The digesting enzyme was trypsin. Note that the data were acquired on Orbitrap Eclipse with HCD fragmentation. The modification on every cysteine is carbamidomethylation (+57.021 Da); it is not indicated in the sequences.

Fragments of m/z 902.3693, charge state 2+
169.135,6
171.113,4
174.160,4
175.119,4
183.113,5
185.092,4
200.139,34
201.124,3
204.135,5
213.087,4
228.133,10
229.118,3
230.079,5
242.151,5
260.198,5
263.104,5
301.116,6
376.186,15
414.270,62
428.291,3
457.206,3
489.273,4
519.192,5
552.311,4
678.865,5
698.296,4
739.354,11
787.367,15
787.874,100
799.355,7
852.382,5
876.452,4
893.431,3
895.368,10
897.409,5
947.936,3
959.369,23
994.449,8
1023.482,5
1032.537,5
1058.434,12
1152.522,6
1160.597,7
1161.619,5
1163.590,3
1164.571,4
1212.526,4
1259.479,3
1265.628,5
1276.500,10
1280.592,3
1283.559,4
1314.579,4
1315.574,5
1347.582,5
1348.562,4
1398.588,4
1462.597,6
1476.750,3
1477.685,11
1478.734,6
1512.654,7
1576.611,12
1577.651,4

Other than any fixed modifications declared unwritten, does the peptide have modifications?
Yes. On the peptide: dioxidation on W6 and oxidation on M12.

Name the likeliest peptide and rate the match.
NINDAW(diox)VCTNDM(ox)FR (0.90)

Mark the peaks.
200.139 a_2; 959.369 y_7; 1058.434 y_8; 1576.611 y_12; 228.133 b_2; 1276.500 y_9; 895.368 y_7-64; 799.355 y_6; 301.116 int NDA; 1462.597 y_11; 175.119 y_1; 698.296 y_5; 457.206 b_4; 1259.479 y_9-17

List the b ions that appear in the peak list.
b2 and b4.